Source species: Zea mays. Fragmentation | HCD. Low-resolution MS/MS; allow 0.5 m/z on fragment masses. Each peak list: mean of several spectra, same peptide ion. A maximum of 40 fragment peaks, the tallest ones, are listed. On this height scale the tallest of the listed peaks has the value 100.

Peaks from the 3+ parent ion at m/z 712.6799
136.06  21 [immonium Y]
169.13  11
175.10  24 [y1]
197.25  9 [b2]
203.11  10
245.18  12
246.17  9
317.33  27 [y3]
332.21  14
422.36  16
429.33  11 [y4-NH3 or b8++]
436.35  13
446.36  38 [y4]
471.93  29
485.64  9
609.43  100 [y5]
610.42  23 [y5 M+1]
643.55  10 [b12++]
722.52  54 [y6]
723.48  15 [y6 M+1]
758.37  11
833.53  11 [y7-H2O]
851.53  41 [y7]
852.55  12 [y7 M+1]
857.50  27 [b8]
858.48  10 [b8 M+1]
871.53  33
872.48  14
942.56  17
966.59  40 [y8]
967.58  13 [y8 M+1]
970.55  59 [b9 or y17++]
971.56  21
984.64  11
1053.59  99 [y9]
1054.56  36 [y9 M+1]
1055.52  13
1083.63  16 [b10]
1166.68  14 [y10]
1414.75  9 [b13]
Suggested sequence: VPFMHGMGLISDELYEAAR (prob. 99%)
Mods: none; Theoretical neutral mass: 2135.0180 Da; Intensity explained: 75%